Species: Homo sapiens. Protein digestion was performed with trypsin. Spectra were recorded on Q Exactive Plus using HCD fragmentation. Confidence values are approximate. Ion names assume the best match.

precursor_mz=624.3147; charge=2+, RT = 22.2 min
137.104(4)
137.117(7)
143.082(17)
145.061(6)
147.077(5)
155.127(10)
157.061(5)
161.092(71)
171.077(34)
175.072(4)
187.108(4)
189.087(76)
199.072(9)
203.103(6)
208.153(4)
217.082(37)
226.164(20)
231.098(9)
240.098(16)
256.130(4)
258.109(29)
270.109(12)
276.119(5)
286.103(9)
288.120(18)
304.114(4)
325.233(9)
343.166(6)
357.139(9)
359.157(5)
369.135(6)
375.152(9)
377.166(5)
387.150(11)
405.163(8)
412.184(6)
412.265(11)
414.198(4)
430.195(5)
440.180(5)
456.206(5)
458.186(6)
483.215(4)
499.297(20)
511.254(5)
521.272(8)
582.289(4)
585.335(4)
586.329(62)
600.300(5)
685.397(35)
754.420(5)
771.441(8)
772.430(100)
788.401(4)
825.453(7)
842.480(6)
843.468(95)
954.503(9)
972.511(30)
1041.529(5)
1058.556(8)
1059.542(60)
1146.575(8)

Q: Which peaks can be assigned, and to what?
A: 137.117 = y1-H2O, 147.077 = internal SS-CO, 155.127 = y1, 157.061 = internal SS-H2O, 161.092 = a2, 171.077 = b2-H2O, 175.072 = internal SS, 187.108 = internal SV, 189.087 = b2, 199.072 = internal SE-H2O, 208.153 = y2-H2O, 217.082 = internal SE, 226.164 = y2, 258.109 = b3-H2O, 270.109 = internal SEA-H2O, 276.119 = b3, 286.103 = internal SSE-H2O, 288.120 = internal SEA, 304.114 = internal SSE, 325.233 = y3, 375.152 = internal SSEA, 377.166 = a4, 387.150 = b4-H2O, 405.163 = b4, 412.265 = y4, 458.186 = b5-H2O, 499.297 = y5, 521.272 = y11-H2O++, 586.329 = y6, 685.397 = y7, 754.420 = y8-H2O, 772.430 = y8, 825.453 = y9-H2O, 843.468 = y9, 954.503 = y10-H2O, 972.511 = y10, 1041.529 = y11-H2O, 1059.542 = y11, 1146.575 = y12

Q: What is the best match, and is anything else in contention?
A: TSSEASVSSSVAK(+8.01)
Match probability: 0.99